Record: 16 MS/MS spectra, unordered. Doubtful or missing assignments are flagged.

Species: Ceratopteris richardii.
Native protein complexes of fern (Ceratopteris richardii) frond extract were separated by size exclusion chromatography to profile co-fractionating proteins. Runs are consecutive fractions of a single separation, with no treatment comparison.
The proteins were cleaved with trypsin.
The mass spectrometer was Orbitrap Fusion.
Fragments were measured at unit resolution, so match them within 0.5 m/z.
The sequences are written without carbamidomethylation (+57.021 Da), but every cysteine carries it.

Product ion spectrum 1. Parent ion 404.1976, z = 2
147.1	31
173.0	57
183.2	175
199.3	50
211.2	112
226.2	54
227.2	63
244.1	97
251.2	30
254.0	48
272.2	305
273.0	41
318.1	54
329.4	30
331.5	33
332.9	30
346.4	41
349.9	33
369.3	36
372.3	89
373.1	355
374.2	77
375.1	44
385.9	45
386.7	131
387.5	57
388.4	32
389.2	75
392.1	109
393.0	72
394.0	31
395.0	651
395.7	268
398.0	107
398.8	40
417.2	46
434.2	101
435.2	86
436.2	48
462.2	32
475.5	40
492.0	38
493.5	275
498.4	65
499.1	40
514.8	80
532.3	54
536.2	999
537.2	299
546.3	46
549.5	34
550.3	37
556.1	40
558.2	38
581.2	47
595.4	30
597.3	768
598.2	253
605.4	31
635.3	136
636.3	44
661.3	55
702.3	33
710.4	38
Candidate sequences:
1) DGVYPEK	very likely
Modifications: none | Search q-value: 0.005
Assigned peaks: y1 (147.1), y3 (373.1), y4 (536.2), y5 (635.3), b2 (173.0), b3 (272.2), b4 (435.2), b5 (532.3), b6 (661.3), b3-H2O (254.0), b4-H2O (417.2), a3 (244.1), prec-H2O 2+ (395.0), y3 isotope (374.2), y4 isotope (537.2), y5 isotope (636.3)

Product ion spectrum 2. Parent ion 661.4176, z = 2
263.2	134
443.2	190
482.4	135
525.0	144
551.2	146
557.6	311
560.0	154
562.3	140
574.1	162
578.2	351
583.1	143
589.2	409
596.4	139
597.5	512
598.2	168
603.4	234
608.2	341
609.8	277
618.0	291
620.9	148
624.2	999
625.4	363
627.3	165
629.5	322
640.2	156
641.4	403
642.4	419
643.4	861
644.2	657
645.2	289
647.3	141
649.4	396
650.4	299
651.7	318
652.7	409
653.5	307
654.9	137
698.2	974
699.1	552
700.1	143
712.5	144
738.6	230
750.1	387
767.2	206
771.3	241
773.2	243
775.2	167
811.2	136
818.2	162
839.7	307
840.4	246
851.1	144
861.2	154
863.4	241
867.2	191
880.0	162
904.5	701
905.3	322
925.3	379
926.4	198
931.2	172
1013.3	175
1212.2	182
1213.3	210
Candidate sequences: unidentified

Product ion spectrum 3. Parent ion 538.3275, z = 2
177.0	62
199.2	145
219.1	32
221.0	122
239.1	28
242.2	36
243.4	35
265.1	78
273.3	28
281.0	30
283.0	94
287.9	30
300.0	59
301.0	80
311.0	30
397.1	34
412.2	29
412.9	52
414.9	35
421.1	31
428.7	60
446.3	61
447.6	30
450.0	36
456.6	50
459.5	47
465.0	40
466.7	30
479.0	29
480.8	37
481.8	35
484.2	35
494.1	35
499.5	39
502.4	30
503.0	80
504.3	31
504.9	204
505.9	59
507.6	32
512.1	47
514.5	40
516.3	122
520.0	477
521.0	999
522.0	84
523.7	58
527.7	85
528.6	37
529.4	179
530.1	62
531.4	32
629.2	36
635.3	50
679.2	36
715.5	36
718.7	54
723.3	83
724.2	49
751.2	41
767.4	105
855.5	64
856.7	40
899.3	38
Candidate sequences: unidentified

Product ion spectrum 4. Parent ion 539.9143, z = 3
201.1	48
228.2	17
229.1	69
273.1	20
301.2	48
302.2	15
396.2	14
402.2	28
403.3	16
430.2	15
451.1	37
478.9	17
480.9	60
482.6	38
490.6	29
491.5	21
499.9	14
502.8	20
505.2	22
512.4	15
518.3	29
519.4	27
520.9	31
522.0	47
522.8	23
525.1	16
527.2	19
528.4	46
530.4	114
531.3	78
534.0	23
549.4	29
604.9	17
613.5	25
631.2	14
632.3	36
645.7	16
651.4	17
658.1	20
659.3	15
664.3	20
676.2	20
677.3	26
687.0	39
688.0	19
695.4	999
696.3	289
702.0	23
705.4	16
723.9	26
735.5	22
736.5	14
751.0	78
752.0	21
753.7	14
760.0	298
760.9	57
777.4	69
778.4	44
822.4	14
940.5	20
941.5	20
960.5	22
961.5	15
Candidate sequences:
1) VEYEHPEMMEVPK	very likely
Modifications: none | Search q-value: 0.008
Assigned peaks: y8 (960.5), y8 2+ (480.9), y9 2+ (549.4), y11 2+ (695.4), y12 2+ (760.0), b2 (229.1), a2 (201.1), y8 isotope (961.5)

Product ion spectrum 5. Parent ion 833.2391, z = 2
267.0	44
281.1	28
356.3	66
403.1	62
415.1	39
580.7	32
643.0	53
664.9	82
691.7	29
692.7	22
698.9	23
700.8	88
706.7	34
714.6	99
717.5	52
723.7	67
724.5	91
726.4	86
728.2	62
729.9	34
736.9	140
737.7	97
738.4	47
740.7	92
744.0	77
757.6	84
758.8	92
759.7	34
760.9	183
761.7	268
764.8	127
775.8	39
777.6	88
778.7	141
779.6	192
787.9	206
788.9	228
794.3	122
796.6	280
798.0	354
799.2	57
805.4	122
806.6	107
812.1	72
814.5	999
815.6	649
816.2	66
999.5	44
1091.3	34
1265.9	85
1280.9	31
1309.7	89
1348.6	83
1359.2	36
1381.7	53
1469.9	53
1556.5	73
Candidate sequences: not identified

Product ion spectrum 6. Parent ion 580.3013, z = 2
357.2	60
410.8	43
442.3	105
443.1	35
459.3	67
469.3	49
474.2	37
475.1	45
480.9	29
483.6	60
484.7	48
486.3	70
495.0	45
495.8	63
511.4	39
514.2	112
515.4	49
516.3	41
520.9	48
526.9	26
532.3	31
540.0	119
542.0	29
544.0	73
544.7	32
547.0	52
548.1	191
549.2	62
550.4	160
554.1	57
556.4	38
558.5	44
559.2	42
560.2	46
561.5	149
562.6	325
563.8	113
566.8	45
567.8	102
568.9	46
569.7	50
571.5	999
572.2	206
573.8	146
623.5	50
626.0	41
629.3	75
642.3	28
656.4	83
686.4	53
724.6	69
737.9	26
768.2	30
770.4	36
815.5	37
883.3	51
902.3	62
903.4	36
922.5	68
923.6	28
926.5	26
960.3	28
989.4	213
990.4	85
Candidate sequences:
1) VASSENGSAPIK	very likely
Modifications: none | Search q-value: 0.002
Assigned peaks: y3 (357.2), y6 (572.2), y7 (686.4), y9 (902.3), y10 (989.4), b5 (474.2), b10-NH3 (883.3), prec-H2O 2+ (571.5), y9 isotope (903.4), y10 isotope (990.4)

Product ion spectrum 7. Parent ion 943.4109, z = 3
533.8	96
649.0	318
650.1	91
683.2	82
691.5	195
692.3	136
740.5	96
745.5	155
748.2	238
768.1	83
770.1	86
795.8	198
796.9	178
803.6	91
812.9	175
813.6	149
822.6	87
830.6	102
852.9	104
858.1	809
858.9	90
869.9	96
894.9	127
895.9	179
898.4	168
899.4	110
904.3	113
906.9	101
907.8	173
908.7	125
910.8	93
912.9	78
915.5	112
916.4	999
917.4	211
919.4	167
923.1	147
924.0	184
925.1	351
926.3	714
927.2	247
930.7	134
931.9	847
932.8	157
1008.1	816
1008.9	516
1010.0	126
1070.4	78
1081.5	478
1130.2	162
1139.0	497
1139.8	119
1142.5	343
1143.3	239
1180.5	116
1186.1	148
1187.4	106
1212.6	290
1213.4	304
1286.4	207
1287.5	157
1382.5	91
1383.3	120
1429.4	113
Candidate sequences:
1) EQM[Oxidation]M[Oxidation]DFYNLELSNTNEVDHTTHK	very likely
Modifications: oxidation on M3 and oxidation on M4 | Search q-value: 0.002
Assigned peaks: y12 (1382.5), y14 2+ (812.9), y15 2+ (869.9), y16 2+ (926.3), y17 2+ (1008.1), y18 2+ (1081.5), y19 2+ (1139.0), y20 2+ (1212.6), y21 2+ (1286.4), y21 3+ (858.1), b15 2+ (931.9)

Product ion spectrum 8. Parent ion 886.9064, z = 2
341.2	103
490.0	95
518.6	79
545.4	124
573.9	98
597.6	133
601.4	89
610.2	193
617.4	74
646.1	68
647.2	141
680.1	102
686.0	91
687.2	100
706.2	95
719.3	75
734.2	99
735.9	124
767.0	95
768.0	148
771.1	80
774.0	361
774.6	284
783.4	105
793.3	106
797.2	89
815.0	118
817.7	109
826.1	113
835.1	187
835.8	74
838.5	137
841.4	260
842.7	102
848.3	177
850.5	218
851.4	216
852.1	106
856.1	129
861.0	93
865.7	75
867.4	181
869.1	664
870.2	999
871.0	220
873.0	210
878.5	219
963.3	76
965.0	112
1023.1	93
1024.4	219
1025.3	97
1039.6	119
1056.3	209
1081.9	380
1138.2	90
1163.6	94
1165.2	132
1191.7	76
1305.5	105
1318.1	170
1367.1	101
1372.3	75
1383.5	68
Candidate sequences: no peptide assigned

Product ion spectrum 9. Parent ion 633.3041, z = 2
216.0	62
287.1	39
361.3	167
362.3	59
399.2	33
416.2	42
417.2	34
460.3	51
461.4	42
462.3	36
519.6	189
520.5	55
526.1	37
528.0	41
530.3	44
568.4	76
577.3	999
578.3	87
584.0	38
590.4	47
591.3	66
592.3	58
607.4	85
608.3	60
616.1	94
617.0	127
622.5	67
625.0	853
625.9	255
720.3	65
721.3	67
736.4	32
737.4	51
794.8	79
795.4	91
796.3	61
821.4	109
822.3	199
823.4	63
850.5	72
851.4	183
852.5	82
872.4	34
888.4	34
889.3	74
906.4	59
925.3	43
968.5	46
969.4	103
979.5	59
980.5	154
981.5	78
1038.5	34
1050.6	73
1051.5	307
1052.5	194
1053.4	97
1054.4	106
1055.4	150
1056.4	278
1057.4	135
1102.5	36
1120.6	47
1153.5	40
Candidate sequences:
1) LPSFTEEESAR	very likely
Modifications: none | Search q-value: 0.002
Assigned peaks: y5 (591.3), y6 (720.3), y7 (821.4), y8 (968.5), y9 (1055.4), y9-NH3 (1038.5)

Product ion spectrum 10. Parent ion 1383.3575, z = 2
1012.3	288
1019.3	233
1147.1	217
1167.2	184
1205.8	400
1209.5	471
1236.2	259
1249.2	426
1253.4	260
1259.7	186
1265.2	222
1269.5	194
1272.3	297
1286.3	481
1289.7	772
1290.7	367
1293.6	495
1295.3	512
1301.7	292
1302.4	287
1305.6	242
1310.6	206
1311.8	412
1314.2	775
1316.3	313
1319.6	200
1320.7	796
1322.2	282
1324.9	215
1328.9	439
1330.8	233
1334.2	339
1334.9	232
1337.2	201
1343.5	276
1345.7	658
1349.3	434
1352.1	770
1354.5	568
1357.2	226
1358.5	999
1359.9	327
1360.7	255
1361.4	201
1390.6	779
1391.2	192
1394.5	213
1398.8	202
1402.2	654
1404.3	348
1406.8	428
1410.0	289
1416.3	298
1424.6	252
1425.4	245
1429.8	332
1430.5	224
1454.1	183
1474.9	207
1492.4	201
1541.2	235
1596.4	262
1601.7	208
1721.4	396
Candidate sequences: unidentified

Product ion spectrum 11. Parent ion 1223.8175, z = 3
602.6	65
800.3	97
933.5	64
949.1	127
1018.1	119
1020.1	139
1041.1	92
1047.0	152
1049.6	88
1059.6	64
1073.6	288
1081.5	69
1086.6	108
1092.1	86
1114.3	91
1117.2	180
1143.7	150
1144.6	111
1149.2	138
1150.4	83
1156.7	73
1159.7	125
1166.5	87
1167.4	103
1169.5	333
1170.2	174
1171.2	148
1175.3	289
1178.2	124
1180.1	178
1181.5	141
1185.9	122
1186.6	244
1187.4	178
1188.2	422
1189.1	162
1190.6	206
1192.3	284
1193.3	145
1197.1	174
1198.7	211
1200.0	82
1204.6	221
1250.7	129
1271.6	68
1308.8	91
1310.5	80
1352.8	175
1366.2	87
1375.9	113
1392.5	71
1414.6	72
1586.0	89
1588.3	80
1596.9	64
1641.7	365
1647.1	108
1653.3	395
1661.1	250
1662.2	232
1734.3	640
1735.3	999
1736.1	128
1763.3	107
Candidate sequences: unassigned

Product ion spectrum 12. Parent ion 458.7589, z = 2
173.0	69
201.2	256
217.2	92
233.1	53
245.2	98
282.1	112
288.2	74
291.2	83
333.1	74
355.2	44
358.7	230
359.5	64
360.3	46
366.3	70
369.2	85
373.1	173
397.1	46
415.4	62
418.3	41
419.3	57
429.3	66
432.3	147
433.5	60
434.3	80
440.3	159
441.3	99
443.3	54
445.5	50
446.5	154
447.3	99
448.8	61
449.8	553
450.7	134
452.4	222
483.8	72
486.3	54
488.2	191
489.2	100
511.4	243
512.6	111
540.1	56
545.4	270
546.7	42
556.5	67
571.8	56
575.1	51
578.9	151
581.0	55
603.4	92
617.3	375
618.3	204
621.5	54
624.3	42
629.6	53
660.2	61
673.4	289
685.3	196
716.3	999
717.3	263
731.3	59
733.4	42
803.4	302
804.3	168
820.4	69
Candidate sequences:
1) ISVEEALR	very likely
Modifications: none | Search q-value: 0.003
Assigned peaks: y2 (288.2), y4 (488.2), y5 (617.3), y6 (716.3), y6 2+ (358.7), y7 (803.4), b2 (201.2), b4 (429.3), b3-H2O (282.1), a2 (173.0), prec-H2O 2+ (449.8), y6 isotope (717.3), y7 isotope (804.3)

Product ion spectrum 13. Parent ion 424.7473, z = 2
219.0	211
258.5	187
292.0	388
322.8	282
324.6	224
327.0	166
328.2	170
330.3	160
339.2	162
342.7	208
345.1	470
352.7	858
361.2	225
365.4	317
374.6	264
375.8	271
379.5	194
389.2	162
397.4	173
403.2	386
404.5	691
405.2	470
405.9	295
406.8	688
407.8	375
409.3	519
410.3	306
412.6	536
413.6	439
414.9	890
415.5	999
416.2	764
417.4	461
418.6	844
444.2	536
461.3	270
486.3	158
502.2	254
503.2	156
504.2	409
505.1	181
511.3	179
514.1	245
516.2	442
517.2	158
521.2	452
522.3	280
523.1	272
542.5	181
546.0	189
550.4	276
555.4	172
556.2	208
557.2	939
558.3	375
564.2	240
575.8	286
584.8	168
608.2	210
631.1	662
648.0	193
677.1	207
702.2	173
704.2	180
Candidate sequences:
1) KYDPVVK	long shot
2) TVGSFLPK	long shot
Another sequence also explains some of the peaks.
Assigned peaks (best match): y3 (345.1), y5 (557.2), b2 (292.0), b6 (702.2), prec-H2O 2+ (415.5), y5 isotope (558.3)

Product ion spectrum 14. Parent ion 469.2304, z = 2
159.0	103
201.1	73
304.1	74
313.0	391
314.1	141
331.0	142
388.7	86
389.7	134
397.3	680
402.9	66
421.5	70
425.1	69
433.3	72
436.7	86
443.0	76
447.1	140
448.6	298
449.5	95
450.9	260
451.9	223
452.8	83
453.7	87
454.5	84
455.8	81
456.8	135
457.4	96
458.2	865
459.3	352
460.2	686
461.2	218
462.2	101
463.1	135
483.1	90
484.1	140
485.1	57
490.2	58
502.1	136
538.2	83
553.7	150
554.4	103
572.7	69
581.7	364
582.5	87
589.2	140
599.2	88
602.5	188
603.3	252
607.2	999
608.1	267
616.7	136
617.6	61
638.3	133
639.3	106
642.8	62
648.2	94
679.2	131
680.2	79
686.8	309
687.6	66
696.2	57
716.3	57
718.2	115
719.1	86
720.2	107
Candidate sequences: unidentified

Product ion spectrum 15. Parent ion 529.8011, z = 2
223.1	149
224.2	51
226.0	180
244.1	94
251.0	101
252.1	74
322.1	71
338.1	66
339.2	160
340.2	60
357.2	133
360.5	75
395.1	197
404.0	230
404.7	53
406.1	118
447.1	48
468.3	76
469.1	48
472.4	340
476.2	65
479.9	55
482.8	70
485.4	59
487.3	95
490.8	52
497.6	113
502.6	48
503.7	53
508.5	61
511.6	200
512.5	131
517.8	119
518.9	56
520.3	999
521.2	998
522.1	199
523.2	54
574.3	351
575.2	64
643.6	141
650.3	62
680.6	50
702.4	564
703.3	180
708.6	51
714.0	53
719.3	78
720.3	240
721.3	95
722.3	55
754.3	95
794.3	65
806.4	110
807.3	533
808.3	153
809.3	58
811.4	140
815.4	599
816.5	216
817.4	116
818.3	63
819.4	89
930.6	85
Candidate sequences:
1) DKLQSAQLR	very likely
Modifications: none | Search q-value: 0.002
Assigned peaks: y4 (487.3), y5 (574.3), y6 (702.4), y7 (815.4), y8 2+ (472.4), b2 (244.1), b3 (357.2), b4 (485.4), b2-H2O (226.0), b3-H2O (339.2), b4-NH3 (468.3), b7-NH3 (754.3), prec-H2O 2+ (520.3), y5 isotope (575.2), y6 isotope (703.3), y7 isotope (816.5)

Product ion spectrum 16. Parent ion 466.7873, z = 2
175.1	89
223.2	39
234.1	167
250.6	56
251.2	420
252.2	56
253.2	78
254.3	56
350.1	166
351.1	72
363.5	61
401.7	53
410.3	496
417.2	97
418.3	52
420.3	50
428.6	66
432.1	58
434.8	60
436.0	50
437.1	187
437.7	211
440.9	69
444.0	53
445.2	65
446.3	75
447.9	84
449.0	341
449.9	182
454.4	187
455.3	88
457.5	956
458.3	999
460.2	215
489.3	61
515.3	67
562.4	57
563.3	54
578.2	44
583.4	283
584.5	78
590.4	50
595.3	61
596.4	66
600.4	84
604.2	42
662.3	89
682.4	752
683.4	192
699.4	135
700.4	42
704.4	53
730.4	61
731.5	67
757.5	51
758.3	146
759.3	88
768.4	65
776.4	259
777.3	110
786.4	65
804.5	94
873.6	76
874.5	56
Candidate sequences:
1) LHVHIVSK	very likely
Modifications: none | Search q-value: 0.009
Assigned peaks: y2 (234.1), y4 (446.3), y5 (583.4), y6 (682.4), y7 2+ (410.3), b2 (251.2), b3 (350.1), b5 (600.4), b6 (699.4), b7 (786.4), b7-H2O (768.4), a2 (223.2), prec-H2O 2+ (457.5), y5 isotope (584.5), y6 isotope (683.4), b6 isotope (700.4)